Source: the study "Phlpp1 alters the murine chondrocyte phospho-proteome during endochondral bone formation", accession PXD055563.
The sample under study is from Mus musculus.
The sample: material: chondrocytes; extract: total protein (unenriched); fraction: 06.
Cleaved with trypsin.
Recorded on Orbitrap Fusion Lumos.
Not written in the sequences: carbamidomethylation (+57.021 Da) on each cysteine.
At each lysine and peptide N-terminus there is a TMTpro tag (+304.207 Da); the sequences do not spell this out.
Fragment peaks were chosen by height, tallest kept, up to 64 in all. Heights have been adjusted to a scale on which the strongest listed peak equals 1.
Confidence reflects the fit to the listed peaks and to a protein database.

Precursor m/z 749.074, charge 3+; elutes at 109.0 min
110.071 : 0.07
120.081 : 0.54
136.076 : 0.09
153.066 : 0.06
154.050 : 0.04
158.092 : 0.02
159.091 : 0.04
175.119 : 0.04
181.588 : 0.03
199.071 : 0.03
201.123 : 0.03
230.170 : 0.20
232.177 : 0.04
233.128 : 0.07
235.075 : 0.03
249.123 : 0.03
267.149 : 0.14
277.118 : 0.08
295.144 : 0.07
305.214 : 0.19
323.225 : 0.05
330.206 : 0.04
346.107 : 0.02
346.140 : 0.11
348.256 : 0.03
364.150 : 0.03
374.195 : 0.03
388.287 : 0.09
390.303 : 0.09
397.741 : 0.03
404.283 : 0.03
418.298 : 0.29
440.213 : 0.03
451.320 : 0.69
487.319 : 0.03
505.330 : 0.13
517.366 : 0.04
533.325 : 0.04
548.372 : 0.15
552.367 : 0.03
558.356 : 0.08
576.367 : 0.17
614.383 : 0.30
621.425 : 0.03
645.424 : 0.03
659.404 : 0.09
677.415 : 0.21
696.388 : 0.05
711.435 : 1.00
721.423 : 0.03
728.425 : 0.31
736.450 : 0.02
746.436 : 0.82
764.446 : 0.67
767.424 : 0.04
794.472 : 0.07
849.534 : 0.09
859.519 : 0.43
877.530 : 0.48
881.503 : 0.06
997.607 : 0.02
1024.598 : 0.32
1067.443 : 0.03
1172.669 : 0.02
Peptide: ISATSIFFESM[+15.9949]PYK
Certainty: secure, 99%
Alternative assignments: n/a
Modifications: oxidation on M11
Matched intensity: 82%
Backbone bonds with an ion: 10 of 13
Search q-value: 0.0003
Precursor neutral mass: 2244.200 Da
Residues whose order the peaks leave open: F8-M11
Peak labels:
110.071 : 0.07 ?
120.081 : 0.54 imm. F
136.076 : 0.09 imm. Y
153.066 : 0.06 ?
154.050 : 0.04 ?
158.092 : 0.02 ?
159.091 : 0.04 ?
175.119 : 0.04 ?
181.588 : 0.03 ?
199.071 : 0.03 ?
201.123 : 0.03 int(SI)
230.170 : 0.20 ?
232.177 : 0.04 ?
233.128 : 0.07 ?
235.075 : 0.03 int(SM[+15.9949])
249.123 : 0.03 int(FE-CO)
267.149 : 0.14 int(FF-CO)
277.118 : 0.08 int(FE)
295.144 : 0.07 int(FF)
305.214 : 0.19 intact tag
323.225 : 0.05 ?
330.206 : 0.04 ?
346.107 : 0.02 ?
346.140 : 0.11 int(FES-H2O)
348.256 : 0.03 ?
364.150 : 0.03 int(FES)
374.195 : 0.03 ?
388.287 : 0.09 ?
390.303 : 0.09 a1
397.741 : 0.03 ?
404.283 : 0.03 ?
418.298 : 0.29 b1
440.213 : 0.03 ?
451.320 : 0.69 y1
487.319 : 0.03 b2-H2O
505.330 : 0.13 b2
517.366 : 0.04 ?
533.325 : 0.04 ?
548.372 : 0.15 a3
552.367 : 0.03 ?
558.356 : 0.08 b3-H2O
576.367 : 0.17 b3
614.383 : 0.30 y2
621.425 : 0.03 ?
645.424 : 0.03 ?
659.404 : 0.09 b4-H2O
677.415 : 0.21 b4
696.388 : 0.05 ?
711.435 : 1.00 y3
721.423 : 0.03 ?
728.425 : 0.31 ?
736.450 : 0.02 a5
746.436 : 0.82 b5-H2O
764.446 : 0.67 b5
767.424 : 0.04 ?
794.472 : 0.07 y4-CH4SO
849.534 : 0.09 a6
859.519 : 0.43 b6-H2O
877.530 : 0.48 b6
881.503 : 0.06 y5-CH4SO
997.607 : 0.02 ?
1024.598 : 0.32 b7
1067.443 : 0.03 ?
1172.669 : 0.02 ?